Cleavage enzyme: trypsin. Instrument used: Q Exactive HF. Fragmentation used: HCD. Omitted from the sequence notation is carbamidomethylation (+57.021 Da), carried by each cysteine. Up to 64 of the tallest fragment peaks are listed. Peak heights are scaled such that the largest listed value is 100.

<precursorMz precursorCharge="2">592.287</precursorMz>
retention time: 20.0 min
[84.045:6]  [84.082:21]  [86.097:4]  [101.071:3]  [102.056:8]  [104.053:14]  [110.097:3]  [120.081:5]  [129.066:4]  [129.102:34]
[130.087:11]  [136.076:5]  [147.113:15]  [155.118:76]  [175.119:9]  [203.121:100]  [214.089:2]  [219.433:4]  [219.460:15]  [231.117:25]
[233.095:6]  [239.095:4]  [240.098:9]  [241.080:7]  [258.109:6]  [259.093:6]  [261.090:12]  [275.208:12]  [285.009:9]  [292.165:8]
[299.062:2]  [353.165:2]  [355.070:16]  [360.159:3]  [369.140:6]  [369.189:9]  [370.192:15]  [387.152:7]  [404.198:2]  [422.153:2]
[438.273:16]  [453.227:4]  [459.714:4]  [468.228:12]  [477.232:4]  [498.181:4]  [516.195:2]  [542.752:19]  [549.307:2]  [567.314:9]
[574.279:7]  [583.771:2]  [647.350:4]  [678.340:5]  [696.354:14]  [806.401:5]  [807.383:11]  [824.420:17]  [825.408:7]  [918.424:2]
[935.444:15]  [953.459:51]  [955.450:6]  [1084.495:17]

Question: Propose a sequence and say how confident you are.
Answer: VMEQEEYKK - high

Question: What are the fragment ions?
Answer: {"imm. E-H2O": 84.05, "imm. K-NH3": 84.08, "imm. Q": 101.07, "imm. E": 102.06, "imm. M": 104.05, "y1-H2O": 129.10, "y1-NH3": 130.09, "imm. Y": 136.08, "y1": 147.11, "a2": 203.12, "b2": 231.12, "ME-CO internal": 233.10, "EQ-H2O internal": 240.10, "EE-H2O internal": 241.08, "EQ internal": 258.11, "EE internal": 259.09, "ME internal": 261.09, "y2": 275.21, "YK internal": 292.17, "b3": 360.16, "EQE-H2O internal": 369.14, "EQE internal": 387.15, "y6-NH3++": 404.20, "y3": 438.27, "y7-H2O++": 468.23, "y7++": 477.23, "EQEE internal": 516.20, "y8++": 542.75, "y4-H2O": 549.31, "y4": 567.31, "precursor-NH3++": 583.77, "y5-H2O": 678.34, "y5": 696.35, "y6-H2O": 806.40, "y6-NH3": 807.38, "y6": 824.42, "y7-H2O": 935.44, "y7": 953.46, "y8": 1084.50}

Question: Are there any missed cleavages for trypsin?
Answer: Yes; the enzyme missed 1, after K8.

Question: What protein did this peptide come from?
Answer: Myosin heavy chain, muscle (Mhc, P05661), residues 494 to 502; number of other genes with the same peptide: 2.

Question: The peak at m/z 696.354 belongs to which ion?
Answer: mz=696.354; ion=y5; description=the last 5 residues (EEYKK), charge 1+

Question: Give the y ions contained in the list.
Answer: y1, y2, y3, y4, y5, y6, y7 and y8.